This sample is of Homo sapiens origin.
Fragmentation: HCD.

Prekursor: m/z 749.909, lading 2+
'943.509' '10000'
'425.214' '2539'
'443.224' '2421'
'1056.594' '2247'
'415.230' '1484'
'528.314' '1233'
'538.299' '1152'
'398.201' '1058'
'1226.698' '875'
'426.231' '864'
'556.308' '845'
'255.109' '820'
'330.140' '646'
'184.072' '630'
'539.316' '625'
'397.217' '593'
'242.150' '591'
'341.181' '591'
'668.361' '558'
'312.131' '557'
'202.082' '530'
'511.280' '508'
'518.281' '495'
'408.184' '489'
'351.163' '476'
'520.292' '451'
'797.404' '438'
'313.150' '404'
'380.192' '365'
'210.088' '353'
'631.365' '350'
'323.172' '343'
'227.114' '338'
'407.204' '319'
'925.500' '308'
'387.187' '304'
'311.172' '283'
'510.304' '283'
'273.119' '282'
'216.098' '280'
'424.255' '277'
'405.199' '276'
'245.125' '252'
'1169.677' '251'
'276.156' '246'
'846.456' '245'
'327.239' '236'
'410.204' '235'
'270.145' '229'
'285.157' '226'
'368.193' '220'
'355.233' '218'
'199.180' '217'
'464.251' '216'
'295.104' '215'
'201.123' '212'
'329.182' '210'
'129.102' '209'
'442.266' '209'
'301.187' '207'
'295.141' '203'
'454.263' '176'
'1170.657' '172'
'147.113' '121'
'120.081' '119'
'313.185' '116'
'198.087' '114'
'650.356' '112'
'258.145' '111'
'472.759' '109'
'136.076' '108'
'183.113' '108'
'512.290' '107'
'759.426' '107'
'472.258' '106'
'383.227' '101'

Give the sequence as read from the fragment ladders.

Given a precursor m/z of 749.909 and a charge of 2+, the neutral mass equals 1497.803 Da.

y series, reading in from the C-terminus, initial value water plus a proton (19.018):
y1 147.113: +128.095 = K
y2 276.156: +129.043 = E
y3 405.199: +129.043 = E
y4 518.281: +113.082 = L/I
y5 631.365: +113.084 = L/I
y6 759.426: +128.061 = Q
y7 846.456: +87.030 = S
y8 943.509: +97.053 = P
y9 1056.594: +113.085 = L/I
y10 1169.677: +113.083 = L/I
y11 1226.698: +57.021 = G
From: last y ion; to: whole peptide (MH+); difference: 272.11 = a gap, not read here

b series, read from the N-terminus, beginning at a proton (1.007):
b ion 202.082: +201.075 = a gap, perhaps N + S
b ion 273.119: +71.037 = A
b ion 330.140: +57.021 = G
b ion 443.224: +113.084 = L/I
b ion 556.308: +113.084 = L/I

These steps get as far as <201.075>AGLLPSQLLEEK, leaving the gaps open. I and L are not distinguished.

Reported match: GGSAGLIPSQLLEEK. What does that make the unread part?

201.075 Da is GGS, whose residues add up to 201.075.
Its calculated mass is 1497.804 Da, and the precursor gives 1497.803.

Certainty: high, 99%
Peak assignments:
m/z 129.10: y1-H2O
m/z 147.11: y1
m/z 184.07: b3-H2O
m/z 198.09: internal SQ-H2O
m/z 202.08: b3
m/z 216.10: internal SQ
m/z 242.15: internal QL
m/z 245.13: a4
m/z 255.11: b4-H2O
m/z 258.15: y2-H2O
m/z 273.12: b4
m/z 276.16: y2
m/z 295.14: internal PSQ-H2O
m/z 311.17: internal SQL-H2O
m/z 312.13: b5-H2O
m/z 313.15: internal PSQ
m/z 329.18: internal SQL
m/z 330.14: b5
m/z 355.23: internal QLL
m/z 387.19: y3-H2O
m/z 405.20: y3
m/z 415.23: a6
m/z 425.21: b6-H2O
m/z 426.23: internal IPSQ
m/z 442.27: internal SQLL
m/z 443.22: b6
m/z 472.26: y8(2+)
m/z 472.76: y8(2+)+i
m/z 518.28: y4
m/z 520.29: y9-NH3(2+)
m/z 528.31: a7
m/z 538.30: b7-H2O
m/z 539.32: internal PSQLL
m/z 556.31: b7
m/z 631.37: y5
m/z 668.36: internal PSQLLE
m/z 759.43: y6
m/z 846.46: y7
m/z 925.50: y8-H2O
m/z 943.51: y8
m/z 1056.59: y9
m/z 1169.68: y10
m/z 1226.70: y11